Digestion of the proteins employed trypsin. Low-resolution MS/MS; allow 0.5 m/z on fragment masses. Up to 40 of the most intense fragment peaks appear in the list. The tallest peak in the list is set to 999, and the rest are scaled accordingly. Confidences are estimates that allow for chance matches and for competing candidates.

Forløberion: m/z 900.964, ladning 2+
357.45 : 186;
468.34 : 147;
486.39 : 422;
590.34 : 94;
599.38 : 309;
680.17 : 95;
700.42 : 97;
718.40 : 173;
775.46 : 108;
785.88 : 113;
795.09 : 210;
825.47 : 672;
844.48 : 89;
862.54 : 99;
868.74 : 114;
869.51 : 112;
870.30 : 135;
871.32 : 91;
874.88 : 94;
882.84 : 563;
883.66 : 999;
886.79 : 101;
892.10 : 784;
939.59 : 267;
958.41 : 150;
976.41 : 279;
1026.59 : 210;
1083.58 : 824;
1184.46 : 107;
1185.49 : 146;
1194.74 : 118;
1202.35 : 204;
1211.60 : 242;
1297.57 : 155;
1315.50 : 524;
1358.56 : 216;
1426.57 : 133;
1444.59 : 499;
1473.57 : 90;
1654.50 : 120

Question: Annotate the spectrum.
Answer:
- y10, 1083.58
- precursor-H2O^2, 892.10
- y7, 825.47
- b12, 1315.50
- b13, 1444.59
- y4, 486.39
- y5, 599.38
- b9, 976.41
- y8, 939.59
- y11, 1211.60
- y12, 1358.56
- y9, 1026.59
- y14^2, 795.09
- b11, 1202.35
- y3, 357.45
- b6, 718.40
- b12-H2O, 1297.57
- b9-H2O, 958.41
- y4-H2O, 468.34
- b11-NH3, 1185.49
- b13-H2O, 1426.57
- y11-NH3, 1194.74
- y14-H2O^2, 785.88
- b7, 775.46
- b11-H2O, 1184.46
- b8, 862.54
- b6-H2O, 700.42
- y12^2, 680.17
- b5, 590.34
- b8-H2O or y15^2, 844.48

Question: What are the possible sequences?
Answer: LVTEFQGSNPEIEPLK
Match confidence: very likely
Not ruled out: none in contention

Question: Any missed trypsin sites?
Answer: Missed sites: 0.